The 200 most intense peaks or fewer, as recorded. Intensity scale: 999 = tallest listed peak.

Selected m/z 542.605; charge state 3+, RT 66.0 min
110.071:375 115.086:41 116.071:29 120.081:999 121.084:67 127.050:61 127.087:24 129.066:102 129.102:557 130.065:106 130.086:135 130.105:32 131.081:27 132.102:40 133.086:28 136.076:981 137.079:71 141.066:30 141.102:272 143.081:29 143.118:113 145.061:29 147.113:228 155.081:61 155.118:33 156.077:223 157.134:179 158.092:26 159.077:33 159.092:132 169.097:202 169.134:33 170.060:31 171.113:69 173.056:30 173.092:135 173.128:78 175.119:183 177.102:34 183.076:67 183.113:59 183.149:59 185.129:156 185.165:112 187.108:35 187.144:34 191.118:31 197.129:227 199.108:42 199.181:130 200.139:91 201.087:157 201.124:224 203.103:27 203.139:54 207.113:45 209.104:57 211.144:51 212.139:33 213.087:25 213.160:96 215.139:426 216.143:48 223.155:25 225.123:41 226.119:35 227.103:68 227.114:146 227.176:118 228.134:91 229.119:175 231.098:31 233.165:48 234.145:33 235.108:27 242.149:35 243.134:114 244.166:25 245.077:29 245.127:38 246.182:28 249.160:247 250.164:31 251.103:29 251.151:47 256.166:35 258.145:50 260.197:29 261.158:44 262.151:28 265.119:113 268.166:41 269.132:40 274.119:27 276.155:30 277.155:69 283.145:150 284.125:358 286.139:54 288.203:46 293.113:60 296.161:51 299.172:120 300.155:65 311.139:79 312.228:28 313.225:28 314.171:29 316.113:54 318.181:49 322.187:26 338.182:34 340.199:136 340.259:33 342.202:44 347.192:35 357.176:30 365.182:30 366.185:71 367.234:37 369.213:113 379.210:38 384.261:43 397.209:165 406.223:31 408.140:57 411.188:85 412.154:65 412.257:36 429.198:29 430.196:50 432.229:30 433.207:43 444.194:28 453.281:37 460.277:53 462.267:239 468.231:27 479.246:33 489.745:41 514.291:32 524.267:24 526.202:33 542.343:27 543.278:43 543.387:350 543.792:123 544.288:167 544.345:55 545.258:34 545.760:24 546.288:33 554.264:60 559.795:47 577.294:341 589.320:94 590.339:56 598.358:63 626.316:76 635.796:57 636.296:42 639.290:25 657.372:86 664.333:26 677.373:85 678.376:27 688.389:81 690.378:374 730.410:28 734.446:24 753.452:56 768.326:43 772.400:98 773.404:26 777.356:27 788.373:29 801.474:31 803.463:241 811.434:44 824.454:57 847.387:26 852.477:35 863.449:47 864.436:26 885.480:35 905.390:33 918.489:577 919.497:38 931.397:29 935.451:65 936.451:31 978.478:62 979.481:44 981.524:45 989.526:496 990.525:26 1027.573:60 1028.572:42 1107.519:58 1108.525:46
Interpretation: EILYEDWSHIHAL
Probability: 95%
Competing matches: nothing close
Mods: none; Formula: C76H108N18O22; Share of listed intensity explained: 19%; Backbone bonds with an ion: 11 of 12; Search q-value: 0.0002
Assignments: 110.07 H immonium, 132.10 y(1), 136.08 Y immonium, 137.08 Y immonium isotope, 159.09 W immonium, 185.13 y(2)-H2O, 203.14 y(2), 215.14 a(2), 216.14 a(2) isotope, 225.12 b(2)-H2O, 243.13 b(2), 322.19 y(3)-H2O, 340.20 y(3), 432.23 y(7)++, 453.28 y(4), 489.75 y(8)++, 545.26 y(9)-H2O++, 545.76 y(9)-H2O++ isotope, 554.26 y(9)++, 590.34 y(5), 635.80 y(10)++, 636.30 y(10)++ isotope, 677.37 y(6), 678.38 y(6) isotope, 863.45 y(7), 978.48 y(8), 979.48 y(8) isotope, 1107.52 y(9), 1108.53 y(9) isotope

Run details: Proteolysis: trypsin. Precursors were fragmented using HCD; instrument: Orbitrap Exploris 480.